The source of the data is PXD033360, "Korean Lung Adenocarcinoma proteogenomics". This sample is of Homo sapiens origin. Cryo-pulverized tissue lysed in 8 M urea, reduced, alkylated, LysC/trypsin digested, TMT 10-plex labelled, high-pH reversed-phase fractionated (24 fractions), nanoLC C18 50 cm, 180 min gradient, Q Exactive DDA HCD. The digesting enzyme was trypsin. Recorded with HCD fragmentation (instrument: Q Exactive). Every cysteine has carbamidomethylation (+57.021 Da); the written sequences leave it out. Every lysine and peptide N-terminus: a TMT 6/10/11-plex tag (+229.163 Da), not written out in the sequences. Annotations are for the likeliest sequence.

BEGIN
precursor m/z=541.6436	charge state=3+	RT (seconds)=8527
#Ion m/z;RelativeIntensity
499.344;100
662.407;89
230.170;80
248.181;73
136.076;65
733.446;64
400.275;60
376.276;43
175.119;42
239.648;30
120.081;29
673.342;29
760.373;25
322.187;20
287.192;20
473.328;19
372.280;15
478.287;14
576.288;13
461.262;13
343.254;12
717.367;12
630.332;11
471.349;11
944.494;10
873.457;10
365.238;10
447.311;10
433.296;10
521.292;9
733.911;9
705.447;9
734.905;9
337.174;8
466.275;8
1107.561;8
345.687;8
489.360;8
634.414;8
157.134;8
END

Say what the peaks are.
y1+ +R (175.119), y2+ +F (322.187), y3+ +R (478.287), y3++ (239.648), y5++ +PD (345.687), b1+ +G (287.192), b2+ +I (400.275), b3+ +V (499.344), b4+ +Y (662.407), b5+ +A (733.446), y3-NH3+ (461.262), y4-NH3+ (576.288), y5-NH3+ (673.342), y5-NH3++ (337.174), y6-NH3+ (760.373), y7-NH3+ (873.457), y8-NH3+ (944.494), y9-NH3+ (1107.561), a2+ (372.280), a3+ (471.349), a4+ (634.414), a5+ (705.447), F immonium (120.081), Y immonium (136.076), whole tag (230.170)

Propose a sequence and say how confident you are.
GIVYAISPDRFR, confident, 99%